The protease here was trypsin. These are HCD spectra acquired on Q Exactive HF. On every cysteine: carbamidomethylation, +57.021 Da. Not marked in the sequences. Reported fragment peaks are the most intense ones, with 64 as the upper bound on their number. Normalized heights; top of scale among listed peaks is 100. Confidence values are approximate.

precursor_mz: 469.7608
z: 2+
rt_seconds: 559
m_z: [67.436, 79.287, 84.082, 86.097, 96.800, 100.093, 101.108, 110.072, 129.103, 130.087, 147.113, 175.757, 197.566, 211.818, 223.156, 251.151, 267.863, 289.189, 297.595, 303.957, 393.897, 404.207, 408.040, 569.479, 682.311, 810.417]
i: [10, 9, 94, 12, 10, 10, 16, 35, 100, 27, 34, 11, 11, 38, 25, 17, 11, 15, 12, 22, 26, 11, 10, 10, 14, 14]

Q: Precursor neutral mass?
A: 937.507 Da [(m/z − 1.00728) × 2].

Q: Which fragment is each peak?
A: 84.082 [immonium K-NH3]; 101.108 [a1]; 129.103 [y1-H2O]; 130.087 [y1-NH3]; 147.113 [y1]; 289.189 [y3]; 404.207 [y4]; 682.311 [y6]; 810.417 [y7]

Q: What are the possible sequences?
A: KKMFDAAK
Confidence in the match: confident

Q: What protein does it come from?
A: Troponin I, slow skeletal muscle (Tnni1, Q9WUZ5), residues 175 to 182.

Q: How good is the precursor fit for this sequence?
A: Since the calculated m/z is 469.7600, the error works out to +1.6 ppm.